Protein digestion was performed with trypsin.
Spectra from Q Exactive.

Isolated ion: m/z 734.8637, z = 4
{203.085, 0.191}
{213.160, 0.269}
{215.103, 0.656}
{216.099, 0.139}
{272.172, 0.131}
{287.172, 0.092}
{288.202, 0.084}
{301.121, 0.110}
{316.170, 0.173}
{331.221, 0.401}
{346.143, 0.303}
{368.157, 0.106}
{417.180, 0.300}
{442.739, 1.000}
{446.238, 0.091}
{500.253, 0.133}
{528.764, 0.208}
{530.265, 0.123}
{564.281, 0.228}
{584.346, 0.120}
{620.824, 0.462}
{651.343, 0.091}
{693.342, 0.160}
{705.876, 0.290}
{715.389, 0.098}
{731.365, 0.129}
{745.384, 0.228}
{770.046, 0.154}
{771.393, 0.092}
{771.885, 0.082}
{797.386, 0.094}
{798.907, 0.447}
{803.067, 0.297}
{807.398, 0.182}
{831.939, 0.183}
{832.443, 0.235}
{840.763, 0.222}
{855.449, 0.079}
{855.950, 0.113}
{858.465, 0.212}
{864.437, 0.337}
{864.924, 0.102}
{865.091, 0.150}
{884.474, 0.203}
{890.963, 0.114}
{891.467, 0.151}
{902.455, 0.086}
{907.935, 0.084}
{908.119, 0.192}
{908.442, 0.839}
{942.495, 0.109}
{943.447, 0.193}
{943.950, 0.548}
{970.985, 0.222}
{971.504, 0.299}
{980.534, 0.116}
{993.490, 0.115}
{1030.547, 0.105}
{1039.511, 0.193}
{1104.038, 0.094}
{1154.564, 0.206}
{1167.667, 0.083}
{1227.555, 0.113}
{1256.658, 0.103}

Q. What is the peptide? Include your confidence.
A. DVMALVTEHC(+57.02)ALGEGILAGN(+0.98)SIHTDRR (98%)

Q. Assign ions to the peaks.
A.
203.085	int MA
213.160	int LV
215.103	b(2)
316.170	int MAL
331.221	y(2)
346.143	b(3)
368.157	int TEH
417.180	b(4)
442.739	y(7)++
500.253	y(8)++
528.764	y(9)++
530.265	b(5)
564.281	y(10)++
620.824	y(11)++
693.342	y(19)+++
705.876	y(13)++
770.046	y(21)+++
797.386	b(23)+++
798.907	y(15)++
803.067	y(22)+++
840.763	y(23)+++
855.449	y(16)++
855.950	y(16)++ 13C
864.437	y(24)+++
884.474	y(7)
890.963	y(17)++
891.467	y(17)++ 13C
908.119	y(25)+++
970.985	y(18)++
1039.511	y(19)++
1104.038	y(20)++
1154.564	y(21)++
1227.555	b(11)

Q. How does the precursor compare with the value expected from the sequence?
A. Compared with the calculated m/z (734.8643), the error amounts to -0.8 ppm.